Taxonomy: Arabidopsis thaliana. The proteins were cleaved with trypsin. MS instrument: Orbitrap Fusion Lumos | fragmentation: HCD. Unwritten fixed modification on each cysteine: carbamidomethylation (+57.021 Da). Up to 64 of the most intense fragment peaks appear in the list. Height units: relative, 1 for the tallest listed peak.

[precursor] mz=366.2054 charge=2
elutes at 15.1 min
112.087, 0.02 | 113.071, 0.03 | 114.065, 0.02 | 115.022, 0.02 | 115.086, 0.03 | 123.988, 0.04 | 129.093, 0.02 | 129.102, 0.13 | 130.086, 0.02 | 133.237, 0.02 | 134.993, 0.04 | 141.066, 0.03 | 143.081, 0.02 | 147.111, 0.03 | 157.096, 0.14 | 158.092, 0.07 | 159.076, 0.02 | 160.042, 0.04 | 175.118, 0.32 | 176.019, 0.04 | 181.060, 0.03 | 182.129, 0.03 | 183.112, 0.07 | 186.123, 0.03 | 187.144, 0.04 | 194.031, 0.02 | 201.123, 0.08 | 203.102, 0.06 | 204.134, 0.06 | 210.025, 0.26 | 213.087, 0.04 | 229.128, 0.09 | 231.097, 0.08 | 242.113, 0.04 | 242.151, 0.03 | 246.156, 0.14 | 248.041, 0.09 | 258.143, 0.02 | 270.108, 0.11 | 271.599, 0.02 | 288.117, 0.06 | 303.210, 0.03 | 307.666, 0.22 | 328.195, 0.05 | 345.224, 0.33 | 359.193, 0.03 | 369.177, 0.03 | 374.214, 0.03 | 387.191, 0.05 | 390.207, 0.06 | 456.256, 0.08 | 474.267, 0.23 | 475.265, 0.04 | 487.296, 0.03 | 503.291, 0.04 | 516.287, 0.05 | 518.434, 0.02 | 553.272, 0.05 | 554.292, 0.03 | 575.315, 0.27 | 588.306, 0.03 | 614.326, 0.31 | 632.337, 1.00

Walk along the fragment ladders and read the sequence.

The neutral mass calculated from the precursor m/z 366.2054 and charge 2+ is 730.396 Da.

y series (read from the C-terminus; start 19.018, water plus a proton):
y1 175.118: +156.100 = R
y2 246.156: +71.038 = A
y3 345.224: +99.068 = V
y4 474.267: +129.043 = E
y5 575.315: +101.048 = T
y6 632.337: +57.022 = G
Mass difference, last y ion to MH+: 99.07 = V

Stepping through the b ions from the N-terminus, beginning from a proton (1.007):
b(n) 157.096: +156.089 = tentatively R, or G + V, order unknown
b(n) 258.143: +101.047 = T
b(n) 387.191: +129.048 = E
The gap from the last b ion to the whole peptide (MH+, less water) is 326.20, which corresponds to a gap of unknown composition

The matching peptide is VGTEVAR; 730.397 Da is its calculated mass.

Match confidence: 0.99
Fragment ions:
175.118 y1 +R
246.156 y2 +A
345.224 y3 +V
474.267 y4 +E
575.315 y5 +T
632.337 y6 +G
157.096 b2 +VG
258.143 b3 +T
387.191 b4 +E
158.092 y1-NH3
229.128 y2-NH3
328.195 y3-NH3
456.256 y4-H2O
614.326 y6-H2O
307.666 y6-H2O^2
369.177 b4-H2O
129.102 a2
359.193 a4
141.066 int(GT-H2O)
159.076 int(GT)
203.102 int(TE-CO)
213.087 int(TE-H2O)
231.097 int(TE)
270.108 int(GTE-H2O)
288.117 int(GTE)
112.087 immonium R-NH3